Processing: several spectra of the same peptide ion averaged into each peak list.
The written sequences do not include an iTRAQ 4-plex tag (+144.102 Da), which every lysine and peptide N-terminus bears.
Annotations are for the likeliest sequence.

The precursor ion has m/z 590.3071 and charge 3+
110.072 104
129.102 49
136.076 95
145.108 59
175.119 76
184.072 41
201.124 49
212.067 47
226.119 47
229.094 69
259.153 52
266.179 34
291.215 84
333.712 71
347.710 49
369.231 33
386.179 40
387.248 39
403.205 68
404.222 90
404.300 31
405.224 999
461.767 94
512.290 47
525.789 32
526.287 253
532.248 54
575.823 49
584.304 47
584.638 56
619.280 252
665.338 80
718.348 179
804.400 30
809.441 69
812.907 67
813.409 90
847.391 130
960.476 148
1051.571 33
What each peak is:
- 405.224: b4++
- 526.287: b6++
- 619.280: y5
- 718.348: y6
- 960.476: y8
- 847.391: y7
- 136.076: immonium Y
- 461.767: b5++
- 175.119: y1
- 229.094: int NN
- 809.441: b4
- 403.205: y3
- 145.108: intact tag
- 584.638: parent-NH3+++
- 532.248: y4
- 259.153: b1
- 347.710: b3++
- 575.823: b7++
- 584.304: parent-H2O+++
- 386.179: y3-NH3
- 266.179: b2++
- 1051.571: b6
Proposed peptides:
1. NKYDIEVSENNR 0.99
Theoretical neutral mass: 1767.8995 Da | Residues whose order the peaks leave open: none

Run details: Source organism: Plasmodium falciparum. Ion dissociation was performed by HCD.